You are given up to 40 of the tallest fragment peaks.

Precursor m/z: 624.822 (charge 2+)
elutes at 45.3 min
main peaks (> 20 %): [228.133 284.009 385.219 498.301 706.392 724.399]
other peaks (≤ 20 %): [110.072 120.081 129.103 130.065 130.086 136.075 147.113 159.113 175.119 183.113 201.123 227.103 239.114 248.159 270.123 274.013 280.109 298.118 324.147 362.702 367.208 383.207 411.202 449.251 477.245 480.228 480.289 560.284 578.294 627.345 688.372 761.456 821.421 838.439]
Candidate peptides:
1. [Gln->pyro-Glu]-QWLNPEIHTK - 99%
Modified residues: cyclisation to pyroglutamate on the N-terminus; Elemental formula: C58H85N15O16; Monoisotopic mass: 1247.6299 Da; Share of listed intensity explained: 73%; Bonds covered: 8 of 9; Protein's organism: Homo sapiens; Precursor neutral mass: 1247.629 Da
Fragment matches:
- 147.113: y(1)
- 248.159: y(2)
- 385.219: y(3)
- 498.301: y(4)
- 627.345: y(5)
- 724.399: y(6)
- 362.702: y(6)(2+)
- 838.439: y(7)
- 298.118: b(2)
- 411.202: b(3)
- 129.103: y(1)-18
- 130.086: y(1)-17
- 367.208: y(3)-18
- 480.289: y(4)-18
- 706.392: y(6)-18
- 821.421: y(7)-17
- 280.109: b(2)-18
- 270.123: a(2)
- 383.207: a(3)
- 227.103: int(PE)
- 228.133: int(LN)
- 239.114: int(HT)
- 477.245: int(PEIH)
- 578.294: int(PEIHT)
- 110.072: H immonium

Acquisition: The sample originates from Homo sapiens. Digestion enzyme: trypsin. Ion dissociation was performed by HCD.